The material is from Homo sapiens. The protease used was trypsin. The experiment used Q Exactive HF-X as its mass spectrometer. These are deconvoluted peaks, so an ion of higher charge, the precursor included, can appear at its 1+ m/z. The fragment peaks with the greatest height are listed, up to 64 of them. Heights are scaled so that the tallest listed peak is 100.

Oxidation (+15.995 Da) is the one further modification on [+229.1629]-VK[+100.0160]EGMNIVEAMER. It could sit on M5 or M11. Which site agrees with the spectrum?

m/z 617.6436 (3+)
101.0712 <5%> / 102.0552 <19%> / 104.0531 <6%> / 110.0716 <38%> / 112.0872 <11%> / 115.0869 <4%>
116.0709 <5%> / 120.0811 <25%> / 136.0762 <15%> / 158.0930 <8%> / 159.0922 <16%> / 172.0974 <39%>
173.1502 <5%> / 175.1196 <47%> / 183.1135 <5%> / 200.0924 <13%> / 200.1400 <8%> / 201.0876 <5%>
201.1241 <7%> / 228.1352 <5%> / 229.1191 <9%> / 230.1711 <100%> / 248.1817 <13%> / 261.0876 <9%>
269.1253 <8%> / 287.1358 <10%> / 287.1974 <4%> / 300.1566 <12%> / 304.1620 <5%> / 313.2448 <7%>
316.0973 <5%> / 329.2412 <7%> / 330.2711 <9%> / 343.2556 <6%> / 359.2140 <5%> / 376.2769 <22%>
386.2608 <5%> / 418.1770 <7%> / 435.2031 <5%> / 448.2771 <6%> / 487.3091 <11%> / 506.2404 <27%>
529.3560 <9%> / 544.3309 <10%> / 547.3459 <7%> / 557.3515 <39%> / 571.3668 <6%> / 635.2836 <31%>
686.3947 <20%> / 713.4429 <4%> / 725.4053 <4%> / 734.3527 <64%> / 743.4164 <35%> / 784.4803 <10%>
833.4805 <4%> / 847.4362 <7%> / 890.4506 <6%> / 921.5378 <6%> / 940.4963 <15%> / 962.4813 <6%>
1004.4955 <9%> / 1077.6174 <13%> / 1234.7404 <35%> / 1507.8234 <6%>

The signal assigned to y4 at 506.2404, y5 at 635.2836 and y6 at 734.3527 is compatible with M5 and not with M11. Site = M5; peptide = [+229.1629]-VK[+100.0160]EGM[+15.9949]NIVEAMER.

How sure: 90%
Peak annotations:
- imm E, 102.0552
- imm M, 104.0531
- imm R-NH3, 112.0872
- y1-NH3, 158.0930
- y1, 175.1196
- intact tag, 230.1711
- y2-NH3, 287.1358
- int VEA, 300.1566
- y2, 304.1620
- b1, 329.2412
- y3-NH3, 418.1770
- y3, 435.2031
- y4, 506.2404
- a2, 529.3560
- b2, 557.3515
- y5, 635.2836
- b3, 686.3947
- b4-H2O, 725.4053
- y6, 734.3527
- b4, 743.4164
- y7, 847.4362
- b5, 890.4506
- b6-CH4SO, 940.4963
- b6, 1004.4955